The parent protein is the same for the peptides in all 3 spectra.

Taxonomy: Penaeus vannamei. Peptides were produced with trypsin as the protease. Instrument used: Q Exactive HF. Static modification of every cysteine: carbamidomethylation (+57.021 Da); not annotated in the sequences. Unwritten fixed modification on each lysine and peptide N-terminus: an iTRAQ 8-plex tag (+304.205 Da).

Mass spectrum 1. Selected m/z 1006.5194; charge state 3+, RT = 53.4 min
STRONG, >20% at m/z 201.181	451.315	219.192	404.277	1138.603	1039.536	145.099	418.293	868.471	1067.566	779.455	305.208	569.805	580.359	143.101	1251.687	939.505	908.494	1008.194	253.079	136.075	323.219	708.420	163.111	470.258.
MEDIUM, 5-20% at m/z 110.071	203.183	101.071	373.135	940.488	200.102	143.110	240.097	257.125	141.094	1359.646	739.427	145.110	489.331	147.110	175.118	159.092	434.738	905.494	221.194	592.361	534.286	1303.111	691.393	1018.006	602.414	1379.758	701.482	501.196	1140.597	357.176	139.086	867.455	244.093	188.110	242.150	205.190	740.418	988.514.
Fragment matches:
101.07,immonium Q
200.10,int. AQ
242.15,int. LQ
244.09,int. QD
257.13,int. QQ
357.18,int. LQD
373.14,int. QDE
404.28,b1
451.32,y1
501.20,int. QDEQ
569.81,y7(2+)
580.36,y2
592.36,b3
691.39,y3-NH3
708.42,y3
739.43,b4
779.46,y4
868.47,b5
908.49,y5
939.51,b6
1039.54,y6
1067.57,b7
1138.60,b8
1251.69,b9
1379.76,b10
Best hit: VSTFEAQALQDEQQVMEAQEK
Probability: 99%

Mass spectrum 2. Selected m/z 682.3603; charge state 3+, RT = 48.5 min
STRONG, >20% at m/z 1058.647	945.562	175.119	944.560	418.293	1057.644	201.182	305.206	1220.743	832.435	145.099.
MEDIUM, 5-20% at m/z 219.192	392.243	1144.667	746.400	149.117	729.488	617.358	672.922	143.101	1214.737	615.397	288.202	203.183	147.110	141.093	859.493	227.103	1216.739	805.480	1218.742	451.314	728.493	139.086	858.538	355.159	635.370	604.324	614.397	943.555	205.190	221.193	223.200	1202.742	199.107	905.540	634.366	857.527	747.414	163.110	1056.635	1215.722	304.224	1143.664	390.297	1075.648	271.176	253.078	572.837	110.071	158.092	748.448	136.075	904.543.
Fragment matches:
158.09,y1-NH3
175.12,y1
271.18,y2-NH3
288.20,y2
392.24,b1
604.32,b3
617.36,y5
746.40,y6
832.44,b5
859.49,y7
Best hit: SPDLDPEQLESLELR
Probability: 99%

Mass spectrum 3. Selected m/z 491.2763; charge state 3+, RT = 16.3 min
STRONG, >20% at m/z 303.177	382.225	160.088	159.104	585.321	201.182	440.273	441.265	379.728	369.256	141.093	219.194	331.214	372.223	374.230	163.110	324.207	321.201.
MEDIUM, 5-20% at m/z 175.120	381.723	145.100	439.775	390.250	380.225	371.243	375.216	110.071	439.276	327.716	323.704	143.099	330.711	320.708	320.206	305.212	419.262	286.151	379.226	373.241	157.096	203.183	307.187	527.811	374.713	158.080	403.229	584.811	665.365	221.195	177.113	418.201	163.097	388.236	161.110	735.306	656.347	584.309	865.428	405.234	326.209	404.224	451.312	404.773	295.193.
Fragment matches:
175.12,y1
286.15,y2-NH3
303.18,y2
305.21,intact tag
369.26,b1(2+)
404.77,b2(2+)
418.20,y3
527.81,b4(2+)
585.32,b5(2+)
735.31,y6
Best hit: KAMDDQR
Probability: 95%

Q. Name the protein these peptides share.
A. Laminin subunit gamma-1 (C7M84_012048, A0A3R7NXU5).

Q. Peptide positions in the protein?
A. KAMDDQR (887-893), VSTFEAQALQDEQQVMEAQEK (1147-1167), SPDLDPEQLESLELR (1199-1213).

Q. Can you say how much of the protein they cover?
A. 43 of 1280 residues (3%).